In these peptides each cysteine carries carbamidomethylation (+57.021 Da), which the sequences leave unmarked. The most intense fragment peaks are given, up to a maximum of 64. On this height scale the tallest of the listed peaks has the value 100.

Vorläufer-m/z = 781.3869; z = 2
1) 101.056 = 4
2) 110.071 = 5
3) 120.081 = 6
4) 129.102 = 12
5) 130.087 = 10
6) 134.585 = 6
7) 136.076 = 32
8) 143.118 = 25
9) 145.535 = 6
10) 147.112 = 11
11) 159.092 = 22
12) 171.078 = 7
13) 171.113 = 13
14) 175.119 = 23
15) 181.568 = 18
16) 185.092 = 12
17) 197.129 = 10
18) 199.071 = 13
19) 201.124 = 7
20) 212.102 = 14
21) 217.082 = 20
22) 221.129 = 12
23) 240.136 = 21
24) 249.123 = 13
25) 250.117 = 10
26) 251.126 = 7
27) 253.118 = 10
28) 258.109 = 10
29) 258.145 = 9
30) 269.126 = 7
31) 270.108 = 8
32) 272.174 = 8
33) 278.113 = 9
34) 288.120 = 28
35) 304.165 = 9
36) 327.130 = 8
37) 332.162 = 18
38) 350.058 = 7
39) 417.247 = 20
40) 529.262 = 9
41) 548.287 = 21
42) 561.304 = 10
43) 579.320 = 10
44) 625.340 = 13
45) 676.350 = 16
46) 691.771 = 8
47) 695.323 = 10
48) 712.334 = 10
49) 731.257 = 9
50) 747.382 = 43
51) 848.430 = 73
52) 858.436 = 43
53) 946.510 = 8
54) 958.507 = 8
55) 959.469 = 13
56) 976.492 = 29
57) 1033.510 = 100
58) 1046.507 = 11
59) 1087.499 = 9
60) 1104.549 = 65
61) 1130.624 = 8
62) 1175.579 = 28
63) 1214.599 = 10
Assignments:
ion	m/z
a2	143.118
b2	171.113
y1	175.119
int(SE-H2O)	199.071
int(LS)	201.124
int(SE)	217.082
b3-H2O	240.136
b3	258.145
int(SEA-H2O)	270.108
int(SEA)	288.120
y2	304.165
y3	417.247
b6	529.262
y4	548.287
y5	676.350
y6	747.382
y7	848.430
y8-NH3	959.469
y8	976.492
y9	1033.510
y10	1104.549
y11	1175.579
Best hit: GLSEAAGQTAQMLER
Estimated confidence: 0.99
Mods: none
Chemical formula: C63H108N20O24S
Monoisotopic mass: 1560.7566 Da
Intensity explained: 56%
Species: Homo sapiens
Residues whose order the peaks leave open: G1-L2

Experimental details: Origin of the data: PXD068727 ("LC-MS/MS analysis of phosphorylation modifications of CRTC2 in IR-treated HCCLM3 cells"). Material from Homo sapiens was analysed. The sample: strain: HCCLM3; material: cells; treatment: ionizing irradiation; extract: CRTC2 pull-down, tryptic digest. Protein cleavage by trypsin. Acquisition details: instrument Orbitrap Eclipse, fragmentation HCD.